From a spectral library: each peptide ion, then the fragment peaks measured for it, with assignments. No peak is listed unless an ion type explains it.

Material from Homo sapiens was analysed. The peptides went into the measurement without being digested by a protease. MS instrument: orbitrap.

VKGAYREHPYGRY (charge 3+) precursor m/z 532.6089
129.066[1] = int. GA
136.076[24] = imm. Y
182.082[9] = y1
228.171[2] = b2
328.165[4] = y5(2+)
395.204[4] = y3
448.228[1] = int. GAYR
558.270[7] = y4
655.320[20] = y5
676.307[2] = y11-17(2+)
792.379[4] = y6
921.417[3] = y7
941.497[5] = b8
1368.648[100] = y11
1496.744[20] = y12
Est. probability: 99%

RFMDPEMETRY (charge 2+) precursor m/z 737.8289
102.054[1] = imm. E
104.053[1] = imm. M
112.087[3] = imm. R-17
120.081[3] = imm. F
136.076[8] = imm. Y
182.082[5] = y1
258.159[1] = int. TR
321.157[3] = y2-17
439.230[19] = y3
533.219[14] = b4-17
550.244[95] = b4
699.311[7] = y5
744.334[1] = int. PEMETR
776.343[7] = b6
907.385[5] = b7
925.412[90] = y7
1008.432[4] = a8
1036.423[15] = b8
1318.557[2] = y10
1474.651[100] = prec
Est. probability: 99%

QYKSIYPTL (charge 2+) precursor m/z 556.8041
84.045[10] = imm. Q-17
84.081[20] = imm. K-17
86.097[77] = imm. L/I
101.071[6] = a1
132.102[16] = y1
136.076[100] = imm. Y
171.112[19] = int. PT-28
181.097[5] = int. PT-18
199.108[29] = int. PT
233.150[17] = y2
264.134[8] = a2
274.119[6] = b2-18
292.130[4] = b2
312.192[15] = y3-18
330.202[37] = y3
489.245[4] = b4-18
490.230[4] = b4-17
492.283[7] = int. YKSI
493.269[5] = y4
602.332[7] = b5-18
603.319[8] = b5-17
765.391[34] = b6-18
766.385[6] = b6-17
783.402[16] = b6
1112.606[4] = prec
Est. probability: 99%

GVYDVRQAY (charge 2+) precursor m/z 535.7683
129.102[100] = a2
136.076[90] = imm. Y
157.098[8] = b2
182.082[30] = y1
235.145[10] = int. VY-28
263.140[2] = int. VY
279.097[5] = int. YD
636.347[35] = y5
733.361[8] = y6-18
751.374[29] = y6
914.439[35] = y7
Est. probability: 99%

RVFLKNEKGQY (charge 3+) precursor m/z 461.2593
101.070[6] = imm. Q
102.055[5] = imm. E
120.081[12] = imm. F
136.076[100] = imm. Y
182.082[39] = y1
186.087[5] = int. GQ
216.099[2] = int. NE-28
228.181[2] = a2
244.092[4] = int. NE
256.178[7] = b2
292.130[2] = y2-18
293.115[5] = y2-17
371.225[3] = b6-17(2+)
375.250[6] = a3
403.247[35] = b3
444.262[4] = b7(2+)
478.231[3] = y4-17
488.336[35] = a4
495.255[6] = y4
499.298[3] = b4-17
508.306[3] = b8(2+)
516.331[40] = b4
527.813[2] = b9-18(2+)
528.299[2] = b9-17(2+)
592.331[2] = b10-17(2+)
600.851[6] = b10(2+)
606.294[2] = y5-18
624.299[2] = y5
644.422[14] = b5
721.315[6] = y6-17
738.345[11] = y6
866.444[2] = y7
887.513[3] = b7
Est. probability: 99%

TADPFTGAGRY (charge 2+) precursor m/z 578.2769
120.081[33] = imm. F
136.076[44] = imm. Y
145.097[26] = a2
173.092[19] = b2
182.081[13] = y1
185.092[6] = int. DP-28
213.087[4] = int. DP
217.134[14] = int. PF-28
245.129[8] = int. PF
288.119[15] = b3
395.202[2] = y3
466.239[2] = y4
523.262[27] = y5
606.299[2] = y6-18
624.309[46] = y6
771.381[24] = y7
850.420[16] = y8-18
868.430[100] = y8
983.456[13] = y9
Est. probability: 99%